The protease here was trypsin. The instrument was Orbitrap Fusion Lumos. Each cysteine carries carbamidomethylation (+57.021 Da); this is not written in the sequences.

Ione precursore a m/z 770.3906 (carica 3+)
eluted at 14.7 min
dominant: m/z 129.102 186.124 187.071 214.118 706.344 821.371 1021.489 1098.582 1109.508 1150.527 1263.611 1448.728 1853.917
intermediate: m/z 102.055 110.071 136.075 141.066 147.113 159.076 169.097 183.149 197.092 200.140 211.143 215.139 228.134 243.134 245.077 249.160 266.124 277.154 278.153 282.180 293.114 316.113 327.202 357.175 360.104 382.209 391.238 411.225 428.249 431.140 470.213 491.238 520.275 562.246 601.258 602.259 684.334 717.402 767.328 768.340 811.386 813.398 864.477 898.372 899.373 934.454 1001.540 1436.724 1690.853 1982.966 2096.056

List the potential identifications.
VNLEYLEGKLESLDGEELMK, probability 0.99

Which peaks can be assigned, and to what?
102.055  immonium E
129.102  y1-H2O
136.075  immonium Y
147.113  y1
159.076  int. EG-CO
186.124  a2
187.071  int. EG
197.092  b2-NH3
200.140  int. NL-CO
214.118  b2
215.139  int. LE-CO
228.134  int. NL
243.134  int. LE
249.160  int. YL-CO
277.154  int. YL
278.153  y2
293.114  int. EY
316.113  int. GEE
327.202  b3
357.175  int. NLE
391.238  y3
428.249  int. LEGK
431.140  int. DGEE
520.275  y4
706.344  y6
821.371  y7
934.454  y8
1021.489  y9
1150.527  y10
1263.611  y11
1448.728  y13
1690.853  y15
1853.917  y16
1982.966  y17
2096.056  y18

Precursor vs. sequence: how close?
Taking 770.3909 as the calculated m/z, the error equals -0.4 ppm.

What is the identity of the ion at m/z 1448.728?
Identity of m/z 1448.728: y13 - the last 13 residues (GKLESLDGEELMK), charge 1+.

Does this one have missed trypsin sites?
Count: 1. Location: after K9.